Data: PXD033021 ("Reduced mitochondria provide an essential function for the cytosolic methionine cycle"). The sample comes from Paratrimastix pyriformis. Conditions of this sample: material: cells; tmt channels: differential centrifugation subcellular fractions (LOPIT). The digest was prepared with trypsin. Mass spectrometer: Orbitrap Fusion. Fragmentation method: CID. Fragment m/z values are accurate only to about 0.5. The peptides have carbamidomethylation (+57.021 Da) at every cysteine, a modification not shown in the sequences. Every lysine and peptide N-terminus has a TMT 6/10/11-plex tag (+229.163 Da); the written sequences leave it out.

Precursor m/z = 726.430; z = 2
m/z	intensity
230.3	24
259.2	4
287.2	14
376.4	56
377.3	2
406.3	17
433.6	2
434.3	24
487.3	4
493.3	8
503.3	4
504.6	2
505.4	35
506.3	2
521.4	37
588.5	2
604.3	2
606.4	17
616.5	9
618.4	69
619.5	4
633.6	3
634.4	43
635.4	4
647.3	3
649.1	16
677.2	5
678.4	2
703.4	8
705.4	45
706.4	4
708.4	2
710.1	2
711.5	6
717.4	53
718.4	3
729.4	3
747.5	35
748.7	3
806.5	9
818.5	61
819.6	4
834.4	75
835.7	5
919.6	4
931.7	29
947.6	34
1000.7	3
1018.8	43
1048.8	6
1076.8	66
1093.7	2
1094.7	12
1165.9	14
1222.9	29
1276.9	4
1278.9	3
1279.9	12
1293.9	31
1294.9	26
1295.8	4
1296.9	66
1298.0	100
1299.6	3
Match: GFSLAELQ[+0.9840]K, secure
Modifications: deamidation on Q8 | Molecular formula: C61[13C]8H112N12[15N]2O19 | Calculated monoisotopic mass: 1450.8437 Da | Share of listed intensity explained: 68% | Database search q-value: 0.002 | Taxon: Paratrimastix pyriformis | Residues the ladder does not order: none
Fragment annotation:
- 259.2: a1
- 287.2: b1
- 376.4: y1
- 377.3: y1 13C
- 406.3: a2
- 434.3: b2
- 487.3: y2-H2O
- 493.3: a3
- 503.3: b3-H2O
- 505.4: y2
- 506.3: y2 13C
- 521.4: b3
- 606.4: a4
- 616.5: b4-H2O
- 618.4: y3
- 619.5: y3 13C
- 634.4: b4
- 635.4: b4 13C
- 705.4: b5
- 706.4: b5 13C
- 717.4: p-H2O++
- 729.4: y4-H2O
- 747.5: y4
- 806.5: a6
- 818.5: y5
- 819.6: y5 13C
- 834.4: b6
- 919.6: a7
- 931.7: y6
- 947.6: b7
- 1000.7: y7-H2O
- 1018.8: y7
- 1076.8: b8
- 1165.9: y8